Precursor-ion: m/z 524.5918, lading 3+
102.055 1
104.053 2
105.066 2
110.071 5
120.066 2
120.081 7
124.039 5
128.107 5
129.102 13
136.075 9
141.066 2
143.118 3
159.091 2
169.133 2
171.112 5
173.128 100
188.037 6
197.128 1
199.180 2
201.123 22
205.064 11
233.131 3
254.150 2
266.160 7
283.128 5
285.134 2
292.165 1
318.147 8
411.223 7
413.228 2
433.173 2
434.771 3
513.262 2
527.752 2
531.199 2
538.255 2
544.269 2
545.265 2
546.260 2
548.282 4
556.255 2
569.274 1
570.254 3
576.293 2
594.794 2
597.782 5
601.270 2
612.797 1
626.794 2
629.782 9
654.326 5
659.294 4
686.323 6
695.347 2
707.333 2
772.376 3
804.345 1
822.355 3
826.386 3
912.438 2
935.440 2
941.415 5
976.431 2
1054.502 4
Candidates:
- SIIGM(+15.99)IDMFHKYT (0.99)
Modifications: oxidation on M5 | Share of listed intensity explained: 75% | Cleavages seen: 11 of 12
Assigned peaks: {"y1": 120.066, "y2": 283.128, "y3": 411.223, "y4": 548.282, "y5": 695.347, "y6": 826.386, "y7": 941.415, "y8": 1054.502, "y8++": 527.752, "y9++": 601.270, "y10++": 629.782, "y11++": 686.323, "b2": 201.123, "y1-H2O": 102.055, "y9-CH4SO++": 569.274, "y10-CH4SO++": 597.782, "y11-CH4SO++": 654.326, "a2": 173.128, "internal IG-CO": 143.118, "internal IG": 171.112, "internal GM(+15.99)": 205.064, "internal HK": 266.160, "internal FH": 285.134, "internal KY": 292.165, "internal IGM(+15.99)": 318.147, "internal FHK": 413.228, "internal GM(+15.99)ID": 433.173, "internal DMFH": 531.199, "internal MFHK": 544.269, "internal FHKY": 576.293, "imm(M)": 104.053, "imm(H)": 110.071, "imm(F)": 120.081, "imm(Y)": 136.075}

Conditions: The sample is from Homo sapiens. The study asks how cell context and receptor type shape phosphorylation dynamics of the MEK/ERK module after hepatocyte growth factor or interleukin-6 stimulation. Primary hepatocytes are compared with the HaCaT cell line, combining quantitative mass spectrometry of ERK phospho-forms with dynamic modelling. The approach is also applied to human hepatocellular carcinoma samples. Spectra were acquired by HCD fragmentation.